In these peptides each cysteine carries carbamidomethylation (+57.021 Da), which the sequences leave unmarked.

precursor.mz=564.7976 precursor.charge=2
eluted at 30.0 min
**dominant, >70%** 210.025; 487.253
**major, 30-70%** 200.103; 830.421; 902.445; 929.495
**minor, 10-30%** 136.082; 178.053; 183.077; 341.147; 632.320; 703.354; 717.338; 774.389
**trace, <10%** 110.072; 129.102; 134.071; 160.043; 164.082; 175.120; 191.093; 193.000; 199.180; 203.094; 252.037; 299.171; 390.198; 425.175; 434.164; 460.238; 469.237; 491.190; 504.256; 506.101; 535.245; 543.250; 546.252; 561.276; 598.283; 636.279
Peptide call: AQVLTEPGADK - 99%
Modifications: none | Chemical formula: C48H81N13O18 | Matched intensity: 50% | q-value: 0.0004 | Species: Chlamydomonas reinhardtii | Neutral mass: 1127.581 Da
Fragment assignments: y1-H2O (129.102), b2-NH3 (183.077), b2 (200.103), b3 (299.171), internal-PGAD (341.147), y4 (390.198), y5-H2O (469.237), y5 (487.253), y6-H2O (598.283), y7 (717.338), y8 (830.421), y9 (929.495)

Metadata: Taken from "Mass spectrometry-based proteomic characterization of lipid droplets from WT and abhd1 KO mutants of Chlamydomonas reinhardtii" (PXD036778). This one is from Chlamydomonas reinhardtii. Lipid droplets isolated by sucrose gradient flotation from French-press lysed N-starved cells, detergent and salt washed, trypsin digested, nanoLC-MS/MS on Q Exactive HF, label-free. Experimental condition: material: isolated lipid droplets; treatment: nitrogen starvation; genotype: wild type. Protease for the digest: trypsin. MS instrument: Q Exactive HF.